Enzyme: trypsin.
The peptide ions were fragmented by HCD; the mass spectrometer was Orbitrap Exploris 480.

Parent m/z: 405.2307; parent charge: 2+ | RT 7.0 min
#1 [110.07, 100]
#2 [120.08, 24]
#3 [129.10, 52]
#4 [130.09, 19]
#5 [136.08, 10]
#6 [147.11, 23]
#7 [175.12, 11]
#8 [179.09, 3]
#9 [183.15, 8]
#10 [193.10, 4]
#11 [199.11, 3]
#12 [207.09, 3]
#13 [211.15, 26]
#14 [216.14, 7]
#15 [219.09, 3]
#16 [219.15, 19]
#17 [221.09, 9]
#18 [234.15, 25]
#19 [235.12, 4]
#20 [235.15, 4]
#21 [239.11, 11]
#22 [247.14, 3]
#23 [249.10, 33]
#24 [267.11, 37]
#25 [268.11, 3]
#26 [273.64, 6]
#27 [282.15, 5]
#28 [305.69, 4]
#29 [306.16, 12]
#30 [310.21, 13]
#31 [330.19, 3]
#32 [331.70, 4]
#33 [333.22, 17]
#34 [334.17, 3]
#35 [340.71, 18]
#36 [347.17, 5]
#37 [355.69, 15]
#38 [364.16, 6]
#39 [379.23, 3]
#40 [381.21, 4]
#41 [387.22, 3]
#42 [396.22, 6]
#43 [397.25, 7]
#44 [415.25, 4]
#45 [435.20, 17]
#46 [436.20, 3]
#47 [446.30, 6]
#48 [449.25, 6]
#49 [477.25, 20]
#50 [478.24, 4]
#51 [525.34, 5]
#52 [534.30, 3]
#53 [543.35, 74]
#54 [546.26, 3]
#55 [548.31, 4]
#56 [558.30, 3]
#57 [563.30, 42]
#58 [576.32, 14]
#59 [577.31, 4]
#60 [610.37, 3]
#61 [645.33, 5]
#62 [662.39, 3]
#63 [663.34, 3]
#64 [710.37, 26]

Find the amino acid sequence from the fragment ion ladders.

Converting the precursor at m/z 405.2307 (2+) to neutral mass gives 808.447 Da.

The y series is read from the C-terminus and starts from water plus a proton (19.018):
y1 147.11: +128.09 = K
y2 234.15: +87.04 = S
y3 333.22: +99.07 = V
y4 446.30: +113.08 = L/I
y5 543.35: +97.05 = P
Final y -> MH+: 266.10 = perhaps E + H (order unknown)

The b-ion series, read from the N-terminus, with a start of 1.007 (one proton):
b2 267.11: +266.10 = perhaps E + H (order unknown)
b3 364.16: +97.05 = P
b4 477.25: +113.09 = L/I
b5 576.32: +99.07 = V
b6 663.34: +87.02 = S
From the final b ion to the full peptide (MH+, water subtracted): 128.10 = K

Combined: [gap 266.10]PLVSK. These steps give only the mass of each gap. L = Leu or Ile.

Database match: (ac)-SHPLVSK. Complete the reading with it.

(ac)-SH accounts for the 266.10 gap (calc. 266.102).
Its calculated mass is 808.444 Da, and the precursor gives 808.447.

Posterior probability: 99%
Peak identities: y1+ (147.11), y2+ (234.15), y3+ (333.22), y4+ (446.30), y5+ (543.35), y6++ (340.71), b2+ (267.11), b3+ (364.16), b4+ (477.25), b5+ (576.32), b6+ (663.34), y1-H2O+ (129.10), y1-NH3+ (130.09), y2-H2O+ (216.14), y5-H2O+ (525.34), y6-H2O++ (331.70), b2-H2O+ (249.10), b6-H2O+ (645.33), a2+ (239.11), a4+ (449.25), prec-H2O++ (396.22), internal PL-CO (183.15), internal PL (211.15), internal HP (235.12), internal PLV (310.21), internal PLVS (397.25), imm(H) (110.07)